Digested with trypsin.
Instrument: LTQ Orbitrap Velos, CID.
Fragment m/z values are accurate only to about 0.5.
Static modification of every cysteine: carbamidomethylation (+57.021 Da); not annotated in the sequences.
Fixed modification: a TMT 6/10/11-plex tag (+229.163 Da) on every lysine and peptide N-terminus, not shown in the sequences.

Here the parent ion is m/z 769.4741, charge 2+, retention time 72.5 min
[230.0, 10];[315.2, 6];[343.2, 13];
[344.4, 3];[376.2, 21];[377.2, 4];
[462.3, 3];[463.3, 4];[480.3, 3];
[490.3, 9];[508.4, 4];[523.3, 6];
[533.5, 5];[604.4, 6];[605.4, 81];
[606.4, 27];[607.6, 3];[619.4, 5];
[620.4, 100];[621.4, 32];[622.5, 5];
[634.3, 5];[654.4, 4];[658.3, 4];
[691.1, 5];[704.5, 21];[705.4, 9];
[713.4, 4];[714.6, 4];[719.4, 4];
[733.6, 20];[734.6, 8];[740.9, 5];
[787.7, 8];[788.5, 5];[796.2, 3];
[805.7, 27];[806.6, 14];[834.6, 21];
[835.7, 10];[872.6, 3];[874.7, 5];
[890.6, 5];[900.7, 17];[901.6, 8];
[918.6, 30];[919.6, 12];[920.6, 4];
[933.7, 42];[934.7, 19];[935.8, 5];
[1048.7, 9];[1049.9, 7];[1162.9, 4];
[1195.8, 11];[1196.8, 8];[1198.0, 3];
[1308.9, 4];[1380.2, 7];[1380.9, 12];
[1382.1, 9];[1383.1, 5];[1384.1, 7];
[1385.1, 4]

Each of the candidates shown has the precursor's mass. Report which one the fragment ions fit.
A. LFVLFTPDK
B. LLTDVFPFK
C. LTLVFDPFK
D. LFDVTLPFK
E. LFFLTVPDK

Answer: D, LFDVTLPFK.

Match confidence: 99%
Annotated peaks: b1 343.2 | y1 376.2 | y1 13C 377.2 | a2 462.3 | b2 490.3 | y2 523.3 | b3 605.4 | b3 13C 606.4 | y3 620.4 | y3 13C 621.4 | b4 704.5 | b4 13C 705.4 | y4 733.6 | y4 13C 734.6 | b5 805.7 | b5 13C 806.6 | y5 834.6 | y5 13C 835.7 | a6 890.6 | b6-H2O 900.7 | b6 918.6 | b6 13C 919.6 | y6 933.7 | y6 13C 934.7 | y7 1048.7 | y7 13C 1049.9 | y8 1195.8 | y8 13C 1196.8